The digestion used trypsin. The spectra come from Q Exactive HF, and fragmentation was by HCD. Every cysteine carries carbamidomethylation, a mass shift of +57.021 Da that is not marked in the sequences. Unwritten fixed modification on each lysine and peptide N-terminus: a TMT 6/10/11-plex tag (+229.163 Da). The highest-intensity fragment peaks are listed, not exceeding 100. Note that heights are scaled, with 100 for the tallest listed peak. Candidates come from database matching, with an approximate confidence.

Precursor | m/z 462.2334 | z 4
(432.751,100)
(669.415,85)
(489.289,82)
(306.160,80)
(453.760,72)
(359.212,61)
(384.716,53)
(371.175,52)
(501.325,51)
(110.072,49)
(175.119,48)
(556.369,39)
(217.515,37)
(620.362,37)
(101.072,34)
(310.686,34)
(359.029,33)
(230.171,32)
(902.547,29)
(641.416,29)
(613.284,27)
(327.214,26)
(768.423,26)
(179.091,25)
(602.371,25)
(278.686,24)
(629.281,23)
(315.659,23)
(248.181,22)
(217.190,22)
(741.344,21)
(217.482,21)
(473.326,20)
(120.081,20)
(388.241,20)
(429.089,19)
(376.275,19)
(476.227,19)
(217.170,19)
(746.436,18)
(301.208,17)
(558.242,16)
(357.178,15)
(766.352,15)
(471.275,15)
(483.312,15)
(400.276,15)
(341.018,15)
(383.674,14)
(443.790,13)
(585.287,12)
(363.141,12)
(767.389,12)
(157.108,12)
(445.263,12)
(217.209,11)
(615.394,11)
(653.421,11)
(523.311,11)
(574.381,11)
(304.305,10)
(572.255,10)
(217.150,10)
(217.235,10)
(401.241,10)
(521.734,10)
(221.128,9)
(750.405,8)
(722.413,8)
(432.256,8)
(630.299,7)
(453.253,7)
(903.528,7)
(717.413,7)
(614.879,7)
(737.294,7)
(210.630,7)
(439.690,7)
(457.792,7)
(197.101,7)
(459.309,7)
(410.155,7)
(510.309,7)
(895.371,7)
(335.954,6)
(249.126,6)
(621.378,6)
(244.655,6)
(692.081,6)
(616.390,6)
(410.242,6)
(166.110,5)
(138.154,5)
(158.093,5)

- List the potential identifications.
  TGTITTFEHAHN[Deamidated]MR
ID confidence: almost certain

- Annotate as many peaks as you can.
  imm H at 110.07, imm F at 120.08, y1-H2O at 157.11, y1-NH3 at 158.09, y1 at 175.12, tag ion at 230.17, y2 at 306.16, y6++ at 383.67, b2 at 388.24, b3-H2O at 471.28, b3 at 489.29, y8++ at 521.73, y4 at 558.24, y9++ at 572.26, a4 at 574.38, b4 at 602.37, y5 at 629.28, y6 at 766.35

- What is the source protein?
  Elongation factor 2 (Eef2, P05197), residues 482 to 495.

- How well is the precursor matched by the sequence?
  theoretical_mz=462.2333; error=+0.1 ppm.

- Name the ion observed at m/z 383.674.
  The annotation at m/z 383.674 is y6++, which stands for the last 6 residues (HAHNMR), charge 2+.

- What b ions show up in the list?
  b2, b3 and b4.